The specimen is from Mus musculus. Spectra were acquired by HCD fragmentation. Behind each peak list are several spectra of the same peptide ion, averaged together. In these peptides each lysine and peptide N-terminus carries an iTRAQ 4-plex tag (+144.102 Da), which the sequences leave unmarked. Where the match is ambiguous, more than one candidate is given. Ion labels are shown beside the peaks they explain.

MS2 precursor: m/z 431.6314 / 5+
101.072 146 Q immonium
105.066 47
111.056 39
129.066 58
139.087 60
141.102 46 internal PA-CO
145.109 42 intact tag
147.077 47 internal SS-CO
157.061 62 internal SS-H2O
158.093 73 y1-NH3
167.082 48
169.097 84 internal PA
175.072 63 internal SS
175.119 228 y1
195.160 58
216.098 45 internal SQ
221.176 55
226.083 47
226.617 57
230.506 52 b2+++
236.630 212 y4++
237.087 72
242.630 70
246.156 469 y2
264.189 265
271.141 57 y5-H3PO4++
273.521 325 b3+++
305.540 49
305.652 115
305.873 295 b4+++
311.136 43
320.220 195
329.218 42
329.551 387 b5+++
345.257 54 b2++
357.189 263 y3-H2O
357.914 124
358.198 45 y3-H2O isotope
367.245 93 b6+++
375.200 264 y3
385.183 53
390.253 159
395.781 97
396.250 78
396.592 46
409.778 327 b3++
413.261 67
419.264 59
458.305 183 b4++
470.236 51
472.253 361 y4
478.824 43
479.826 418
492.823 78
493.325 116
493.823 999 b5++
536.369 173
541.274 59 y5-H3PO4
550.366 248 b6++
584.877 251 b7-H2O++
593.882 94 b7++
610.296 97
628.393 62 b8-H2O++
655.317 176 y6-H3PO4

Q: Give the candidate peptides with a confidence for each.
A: KKEPAISSQNS(+79.97)PEAR (98%)

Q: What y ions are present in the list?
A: y1, y2, y3 and y4.

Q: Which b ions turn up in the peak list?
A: b2, b3, b4, b5, b6 and b7.

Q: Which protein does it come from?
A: Transcription elongation factor A protein 1 (Tcea1, P10711), residues 90 to 104.